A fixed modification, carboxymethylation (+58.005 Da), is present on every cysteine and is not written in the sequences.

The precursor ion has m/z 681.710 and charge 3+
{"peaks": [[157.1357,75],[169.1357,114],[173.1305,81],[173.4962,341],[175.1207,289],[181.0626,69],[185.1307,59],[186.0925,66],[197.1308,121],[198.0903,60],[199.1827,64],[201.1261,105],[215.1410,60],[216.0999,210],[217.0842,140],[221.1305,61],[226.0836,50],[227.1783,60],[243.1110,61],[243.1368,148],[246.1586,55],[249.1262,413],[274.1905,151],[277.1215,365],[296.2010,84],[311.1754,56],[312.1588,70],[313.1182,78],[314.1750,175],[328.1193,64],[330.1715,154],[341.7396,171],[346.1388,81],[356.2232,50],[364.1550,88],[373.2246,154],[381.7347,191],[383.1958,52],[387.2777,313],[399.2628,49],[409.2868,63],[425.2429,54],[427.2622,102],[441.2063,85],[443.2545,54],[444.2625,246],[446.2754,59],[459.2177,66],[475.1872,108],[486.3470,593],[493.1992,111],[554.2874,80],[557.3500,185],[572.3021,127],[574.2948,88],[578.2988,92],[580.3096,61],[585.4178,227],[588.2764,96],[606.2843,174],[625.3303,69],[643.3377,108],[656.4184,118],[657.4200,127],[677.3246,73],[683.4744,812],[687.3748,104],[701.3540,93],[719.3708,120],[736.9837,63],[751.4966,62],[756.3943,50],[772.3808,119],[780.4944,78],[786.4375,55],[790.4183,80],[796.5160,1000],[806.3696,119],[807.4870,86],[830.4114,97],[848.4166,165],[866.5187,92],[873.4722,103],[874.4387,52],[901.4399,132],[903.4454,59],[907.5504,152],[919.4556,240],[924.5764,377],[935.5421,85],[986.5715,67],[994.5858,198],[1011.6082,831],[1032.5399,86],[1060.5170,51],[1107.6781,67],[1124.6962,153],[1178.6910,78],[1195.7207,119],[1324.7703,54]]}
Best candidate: FESEILEAISQNPVVIVR, probability 99%
PTMs: none | Elemental formula: C92H151N23O29 | Calculated mass: 2042.1048 Da | Bond coverage: 16 of 17 | Precursor neutral mass: 2042.108 Da
Assigned peaks: int. AI-28 = 157.1357, int. PV-28 = 169.1357, int. IS-28 = 173.1305, y1 = 175.1207, int. AI = 185.1307, int. PV = 197.1308, int. SQ-18 = 198.0903, int. IL-28 = 199.1827, int. IS = 201.1261, int. EI-28 = 215.1410, int. SQ = 216.0999, int. ES = 217.0842, int. IL = 227.1783, int. QN = 243.1110, int. EI = 243.1368, a2 = 249.1262, y2 = 274.1905, b2 = 277.1215, int. PVV = 296.2010, int. NPV = 311.1754, int. SEI-18 = 312.1588, int. LEA = 314.1750, int. SEI = 330.1715, y6^2+ = 341.7396, int. EIL = 356.2232, b3 = 364.1550, y3 = 387.2777, int. PVVI = 409.2868, int. ILEA = 427.2622, int. SEIL = 443.2545, int. ESEI = 459.2177, b4-18 = 475.1872, y4 = 486.3470, b4 = 493.1992, y5 = 585.4178, b5-18 = 588.2764, b5 = 606.2843, b6-18 = 701.3540, b6 = 719.3708, y7 = 796.5160, b7-18 = 830.4114, b7 = 848.4166, b8-18 = 901.4399, y8-17 = 907.5504, b8 = 919.4556, y8 = 924.5764, y9-17 = 994.5858, y9 = 1011.6082, b9 = 1032.5399, y10-17 = 1107.6781, y10 = 1124.6962, y11 = 1195.7207, y12 = 1324.7703

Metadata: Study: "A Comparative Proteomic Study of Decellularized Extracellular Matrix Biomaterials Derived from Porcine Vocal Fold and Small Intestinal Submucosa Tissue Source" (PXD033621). Organism: Sus scrofa. Sample conditions: material: small intestinal submucosa; treatment: decellularized (commercial). The enzyme used for digestion was trypsin. Spectra were acquired on Orbitrap Fusion.